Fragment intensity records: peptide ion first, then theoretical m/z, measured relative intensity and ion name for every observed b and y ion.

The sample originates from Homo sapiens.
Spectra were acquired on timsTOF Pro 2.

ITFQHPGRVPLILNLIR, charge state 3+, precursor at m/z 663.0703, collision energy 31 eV
<peaks>
518.7880,1000 b9++
567.3143,826 b10++
623.8564,159 b11++
627.3250,971 b5+
628.4141,609 y5+
680.9430,783 y12++
749.4725,594 y13++
813.5018,768 y14++
887.0359,725 y15++
937.5598,159 y16++
951.6349,319 y8+
</peaks>

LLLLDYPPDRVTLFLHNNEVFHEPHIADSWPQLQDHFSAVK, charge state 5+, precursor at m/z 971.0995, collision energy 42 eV
<peaks>
340.2595,382 b3+
404.2504,676 y4+
453.3435,353 b4+
466.2352,427 y8++
522.7773,794 y9++
551.3188,309 y5+
568.3705,794 b5+
635.3329,897 y11++
698.8954,294 b12++
731.4338,323 b6+
771.8886,647 y13++
803.4046,147 y7+
864.9207,500 y15++
921.4626,706 y16++
931.4632,765 y8+
1038.5186,794 y18++
1044.5472,662 y9+
1132.6073,1000 b19++
1182.1415,515 b20++
1269.6586,706 y11+
1324.2052,177 b22++
1388.7264,559 b23++
</peaks>

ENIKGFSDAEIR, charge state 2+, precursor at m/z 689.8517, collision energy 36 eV
<peaks>
244.0928,954 b2+
288.2030,1000 y2+
357.1768,724 b3+
542.2933,276 b5+
689.3617,701 b6+
690.3417,529 y6+
894.4316,402 y8+
1022.5266,621 y9+
1091.5004,529 b10+
</peaks>

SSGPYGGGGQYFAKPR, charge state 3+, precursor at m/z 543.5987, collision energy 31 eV
<peaks>
175.1190,400 y1+
272.1717,606 y2+
391.2214,213 y6++
400.2667,144 y3+
455.2507,319 y7++
471.3038,1000 y4+
483.7614,419 y8++
512.2722,269 y9++
540.7829,538 y10++
549.2303,319 b6+
569.2936,150 y11++
618.3722,775 y5+
650.8253,381 y12++
699.3517,169 y13++
720.2947,150 b9+
771.3784,281 y15++
781.4355,131 y6+
966.5156,394 y8+
1080.5585,62 y10+
1137.5800,394 y11+
1300.6433,344 y12+
</peaks>

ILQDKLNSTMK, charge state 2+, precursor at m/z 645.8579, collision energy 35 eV
<peaks>
227.1754,208 b2+
278.1533,208 y2+
355.2340,189 b3+
466.2330,1000 y4+
470.2609,887 b4+
580.2759,943 y5+
598.3559,208 b5+
693.3600,415 y6+
821.4550,189 y7+
825.4828,472 b7+
936.4819,736 y8+
1064.5405,396 y9+
1177.6245,226 y10+
</peaks>

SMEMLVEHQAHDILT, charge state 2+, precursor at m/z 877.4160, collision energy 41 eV
<peaks>
219.0798,415 b2+
348.1224,723 b3+
479.1629,385 b4+
592.2469,1000 b5+
598.3195,446 y5+
669.3566,677 y6+
691.3154,400 b6+
934.4741,539 y8+
957.4169,892 b8+
1063.5167,508 y9+
1085.4755,185 b9+
1162.5851,308 y10+
1275.6692,400 y11+
1293.5714,338 b11+
1406.7097,338 y12+
1535.7522,308 y13+
</peaks>

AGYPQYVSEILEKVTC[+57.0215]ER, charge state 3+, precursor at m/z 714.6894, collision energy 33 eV
<peaks>
283.1236,857 y4++
292.1292,196 b3+
389.1819,196 b4+
396.7053,821 y6++
565.2399,1000 y4+
574.3106,911 y9++
664.3083,393 y5+
682.3480,732 y11++
731.8821,179 y12++
792.4033,268 y6+
813.4138,232 y13++
877.4431,464 y14++
925.9695,786 y15++
1034.5299,393 y8+
1036.0118,571 y17++
1363.6886,518 y11+
</peaks>

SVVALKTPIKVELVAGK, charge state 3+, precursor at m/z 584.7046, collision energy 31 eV
<peaks>
204.1343,741 y2+
275.1714,694 y3+
286.1761,118 b3+
357.2133,247 b4+
422.2686,118 y8++
470.2973,541 b5+
478.8106,400 y9++
487.3239,282 y5+
527.3370,553 y10++
577.8608,259 y11++
633.3950,753 b12++
698.4503,1000 y13++
699.4399,118 b7+
715.4349,494 y7+
733.9689,247 y14++
783.5031,294 y15++
843.5298,541 y8+
909.5768,318 b9+
1053.6666,294 y10+
1154.7144,941 y11+
</peaks>

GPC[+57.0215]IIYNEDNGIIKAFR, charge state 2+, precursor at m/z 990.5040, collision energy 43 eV
<peaks>
315.1122,643 b3+
428.1962,386 b4+
521.3195,1000 y4+
541.2803,529 b5+
634.4035,357 y5+
704.3436,714 b6+
918.5519,157 y8+
1062.4561,329 b9+
1162.6215,171 y10+
1276.6644,314 y11+
1587.7836,571 b14+
1665.8959,143 y14+
</peaks>

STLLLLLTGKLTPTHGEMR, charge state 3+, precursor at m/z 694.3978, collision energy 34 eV
<peaks>
302.1711,475 b3+
306.1594,337 y2+
315.1448,262 y5++
365.6687,675 y6++
414.1951,800 y7++
415.2551,438 b4+
435.2020,275 y3+
464.7189,1000 y8++
492.2235,162 y4+
528.3392,175 b5+
585.3084,125 y10++
613.8192,987 y11++
664.3430,962 y12++
720.8850,325 y13++
730.3301,500 y6+
754.5073,125 b7+
777.4271,688 y14++
827.3829,350 y7+
833.9691,775 y15++
890.5111,950 y16++
928.4305,125 y8+
1041.5146,250 y9+
</peaks>

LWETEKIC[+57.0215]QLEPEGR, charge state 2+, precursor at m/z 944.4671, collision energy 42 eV
<peaks>
458.2358,588 y4+
587.2784,1000 y5+
700.3624,588 y6+
787.3985,294 b6+
1229.6307,353 y10+
1430.6985,853 b11+
</peaks>

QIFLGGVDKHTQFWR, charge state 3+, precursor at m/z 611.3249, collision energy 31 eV
<peaks>
242.1499,592 b2+
369.1901,146 y5++
389.2183,350 b3+
437.7196,369 y6++
501.7670,369 y7++
508.2667,236 y3+
559.2805,306 y8++
598.8248,299 b11++
616.3453,223 b6+
636.3253,293 y4+
637.3254,331 y10++
665.8362,1000 y11++
722.3782,185 y12++
737.3729,592 y5+
795.9124,223 y13++
852.4545,64 y14++
874.4318,172 y6+
1002.5268,420 y7+
1117.5537,198 y8+
1216.6222,306 y9+
1330.6650,146 y11+
</peaks>

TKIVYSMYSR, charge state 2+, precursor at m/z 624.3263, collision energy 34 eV
<peaks>
230.1499,200 b2+
343.2340,467 b3+
442.3024,100 b4+
556.2548,325 y4+
643.2868,325 y5+
806.3502,358 y6+
905.4186,1000 y7+
1018.5026,317 y8+
</peaks>

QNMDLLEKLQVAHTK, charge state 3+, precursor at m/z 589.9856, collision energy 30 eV
<peaks>
243.1088,561 b2+
385.2194,102 y3+
462.7849,1000 y8++
489.1762,296 b4+
555.3250,224 y5+
583.8482,398 y10++
607.3159,877 b10++
640.3903,612 y11++
683.3835,479 y6+
697.9037,612 y12++
760.8981,623 b13++
796.4676,102 y7+
924.5625,214 y8+
1053.6051,122 y9+
</peaks>